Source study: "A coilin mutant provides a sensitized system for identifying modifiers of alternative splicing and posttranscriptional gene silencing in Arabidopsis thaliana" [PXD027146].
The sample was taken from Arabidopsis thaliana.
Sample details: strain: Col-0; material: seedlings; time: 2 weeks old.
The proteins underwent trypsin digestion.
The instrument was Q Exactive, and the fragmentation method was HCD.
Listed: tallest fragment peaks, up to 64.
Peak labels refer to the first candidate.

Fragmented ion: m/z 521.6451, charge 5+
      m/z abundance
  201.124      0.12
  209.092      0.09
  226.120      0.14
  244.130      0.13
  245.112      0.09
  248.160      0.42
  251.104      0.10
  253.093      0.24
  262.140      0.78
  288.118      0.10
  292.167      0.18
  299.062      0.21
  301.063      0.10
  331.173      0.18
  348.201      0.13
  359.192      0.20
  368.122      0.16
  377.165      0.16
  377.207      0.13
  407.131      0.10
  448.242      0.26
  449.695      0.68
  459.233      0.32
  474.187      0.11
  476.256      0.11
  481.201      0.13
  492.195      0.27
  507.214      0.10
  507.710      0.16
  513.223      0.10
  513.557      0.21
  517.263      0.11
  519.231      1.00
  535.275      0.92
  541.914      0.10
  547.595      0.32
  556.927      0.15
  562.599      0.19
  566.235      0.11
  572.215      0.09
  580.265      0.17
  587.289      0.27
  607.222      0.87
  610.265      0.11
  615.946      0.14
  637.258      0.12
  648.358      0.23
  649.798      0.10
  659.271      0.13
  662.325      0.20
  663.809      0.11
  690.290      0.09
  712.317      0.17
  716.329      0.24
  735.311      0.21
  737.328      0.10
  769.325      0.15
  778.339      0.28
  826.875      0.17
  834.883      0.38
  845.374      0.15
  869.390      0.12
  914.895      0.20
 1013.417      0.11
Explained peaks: y2 (248.16); y3 (377.21); y4 (448.24); y5 (535.28); y6 (648.36); b3 (331.17); b4 (459.23); b5 (587.29); b6 (716.33); b7 (845.37); b11++ (663.81); b13++ (778.34); b13+++ (519.23); b14++ (834.88); b14+++ (556.93); b15++ (914.90); b15+++ (610.27); y3-H2O (359.19); y5-H2O (517.26); b12-NH3++ (712.32); b13-H2O++ (769.33); internal LS (201.12); internal SAE (288.12); internal QEES (474.19)
Top candidate: RSSQQEESKEHNDLC(+57.02)QLSAETK
Confidence: 0.99
Lower-ranked matches: none close
Formula: C103H170N34O43S; Share of listed intensity explained: 45%; Protein: Coilin (COIL, Q8RWK8); Residues: 233-254; Taxon: Arabidopsis thaliana; Measured neutral mass: 2603.189 Da